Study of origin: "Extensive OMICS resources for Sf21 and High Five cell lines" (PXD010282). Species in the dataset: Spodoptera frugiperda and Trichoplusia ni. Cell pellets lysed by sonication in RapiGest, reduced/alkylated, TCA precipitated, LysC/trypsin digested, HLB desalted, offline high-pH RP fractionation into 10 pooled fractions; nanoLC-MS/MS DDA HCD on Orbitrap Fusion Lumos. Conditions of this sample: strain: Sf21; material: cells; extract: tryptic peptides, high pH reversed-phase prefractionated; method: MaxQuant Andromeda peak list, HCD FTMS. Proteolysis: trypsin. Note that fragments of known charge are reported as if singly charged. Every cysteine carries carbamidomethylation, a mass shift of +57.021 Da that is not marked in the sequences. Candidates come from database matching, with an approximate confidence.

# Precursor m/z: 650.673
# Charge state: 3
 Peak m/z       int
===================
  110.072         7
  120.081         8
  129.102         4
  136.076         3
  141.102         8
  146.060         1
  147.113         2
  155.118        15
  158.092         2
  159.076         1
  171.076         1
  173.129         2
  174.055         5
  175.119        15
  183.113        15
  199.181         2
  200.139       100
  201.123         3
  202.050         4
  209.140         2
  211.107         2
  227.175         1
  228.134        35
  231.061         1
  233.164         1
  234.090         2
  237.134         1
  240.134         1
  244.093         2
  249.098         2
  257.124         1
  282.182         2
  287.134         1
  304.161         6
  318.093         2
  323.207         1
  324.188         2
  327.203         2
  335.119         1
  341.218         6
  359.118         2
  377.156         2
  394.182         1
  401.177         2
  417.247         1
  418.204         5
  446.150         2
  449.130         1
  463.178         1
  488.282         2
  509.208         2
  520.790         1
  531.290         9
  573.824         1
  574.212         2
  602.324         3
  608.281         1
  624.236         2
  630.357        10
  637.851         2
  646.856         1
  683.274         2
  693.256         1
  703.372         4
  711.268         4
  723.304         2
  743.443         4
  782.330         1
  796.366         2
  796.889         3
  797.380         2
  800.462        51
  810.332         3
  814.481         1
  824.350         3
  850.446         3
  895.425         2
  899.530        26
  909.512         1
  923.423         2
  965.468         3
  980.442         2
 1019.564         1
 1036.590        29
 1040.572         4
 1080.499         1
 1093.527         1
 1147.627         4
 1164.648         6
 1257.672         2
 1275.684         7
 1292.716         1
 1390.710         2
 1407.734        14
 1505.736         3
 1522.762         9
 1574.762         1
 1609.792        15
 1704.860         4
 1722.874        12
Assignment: NILSN[Deamidated]DQQHVGLVLNER
Assignment confidence: 0.99
Modifications: deamidation on N5
Molecular formula: C82H136N26O29
Monoisotopic mass: 1948.9967 Da
Intensity explained: 78%
Organism: Spodoptera frugiperda
Neutral mass: 1948.997 Da
Fragment ions:
  175.119 y1
  304.161 y2
  418.204 y3
  531.290 y4
  630.357 y5
  743.443 y6
  800.462 y7
  899.530 y8
  1036.590 y9
  1164.648 y10
  1292.716 y11
  646.856 y11++
  1407.734 y12
  1522.762 y13
  1609.792 y14
  1722.874 y15
  228.134 b2
  341.218 b3
  158.092 y1-NH3
  287.134 y2-NH3
  401.177 y3-NH3
  1019.564 y9-NH3
  1147.627 y10-NH3
  573.824 y10-H2O++
  1275.684 y11-NH3
  637.851 y11-H2O++
  1390.710 y12-NH3
  1505.736 y13-NH3
  796.889 y14-NH3++
  1704.860 y15-H2O
  211.107 b2-NH3
  323.207 b3-H2O
  324.188 b3-NH3
  200.139 a2
  173.129 int(LS-CO)
  183.113 int(LS-H2O)
  199.181 int(IL-CO)
  201.123 int(LS)
  209.140 int(HV-CO)
  227.175 int(IL)
  231.061 int(N[Deamidated]D)
  237.134 int(HV)
  244.093 int(DQ)
  257.124 int(QQ)
  318.093 int(SN[Deamidated]D)
  327.203 int(VLN)
  359.118 int(N[Deamidated]DQ)
  394.182 int(QQH)
  446.150 int(SN[Deamidated]DQ)
  509.208 int(DQQH)
  110.072 immonium H